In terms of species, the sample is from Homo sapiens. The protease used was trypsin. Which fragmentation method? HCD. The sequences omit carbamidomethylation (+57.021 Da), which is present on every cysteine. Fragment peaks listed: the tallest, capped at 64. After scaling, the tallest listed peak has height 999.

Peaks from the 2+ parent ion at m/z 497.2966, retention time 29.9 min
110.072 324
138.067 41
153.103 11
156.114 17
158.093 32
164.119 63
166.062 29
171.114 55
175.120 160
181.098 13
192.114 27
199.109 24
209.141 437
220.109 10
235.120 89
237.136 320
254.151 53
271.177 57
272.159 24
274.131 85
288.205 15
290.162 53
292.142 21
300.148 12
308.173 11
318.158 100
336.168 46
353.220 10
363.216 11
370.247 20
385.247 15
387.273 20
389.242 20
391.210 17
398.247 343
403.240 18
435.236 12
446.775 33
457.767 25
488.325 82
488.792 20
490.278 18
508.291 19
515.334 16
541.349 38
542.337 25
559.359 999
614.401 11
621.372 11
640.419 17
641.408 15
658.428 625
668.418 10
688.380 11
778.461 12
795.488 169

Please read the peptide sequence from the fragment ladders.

The uncharged mass of the precursor at m/z 497.2966 (2+) is 992.579 Da.

y series, read from the C-terminus, starting from water plus a proton (19.018):
y1 175.120: +156.102 = R
y2 288.205: +113.085 = L/I
y3 387.273: +99.068 = V
y4 488.325: +101.052 = T
y5 559.359: +71.034 = A
y6 658.428: +99.069 = V
y7 795.488: +137.060 = H
The gap from the last y ion to the whole peptide (MH+) is 198.10, which corresponds to a gap that may be P + T (this step gives no order)

The b ladder begins at 1.007 (a proton) and is read from the N-terminus:
b2 199.109: +198.102 = a gap that may be P + T (this step gives no order)
b3 336.168: +137.059 = H
b4 435.236: +99.068 = V

Reading, N- to C-terminus: <198.102>HVATVLR (unresolved stretches are given as masses). I and L are not distinguished.

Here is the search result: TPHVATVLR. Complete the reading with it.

The gap of 198.102 is TP, calculated 198.100.
Calculated mass 992.577 Da; observed 992.579 Da.

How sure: 99%
Assigned peaks:
- Imm-H, 110.072
- y1-17, 158.093
- a2, 171.114
- y1, 175.120
- b2-18, 181.098
- b2, 199.109
- HV-28 internal, 209.141
- PH internal, 235.120
- HV internal, 237.136
- y2-17, 271.177
- y2, 288.205
- a3, 308.173
- b3-18, 318.158
- b3, 336.168
- y3-17, 370.247
- ATVL internal, 385.247
- y3, 387.273
- y7-18(2+), 389.242
- y7(2+), 398.247
- b4, 435.236
- y8(2+), 446.775
- y4, 488.325
- y5-18, 541.349
- y5-17, 542.337
- y5, 559.359
- y6-18, 640.419
- y6, 658.428
- b7-18, 688.380
- y7-17, 778.461
- y7, 795.488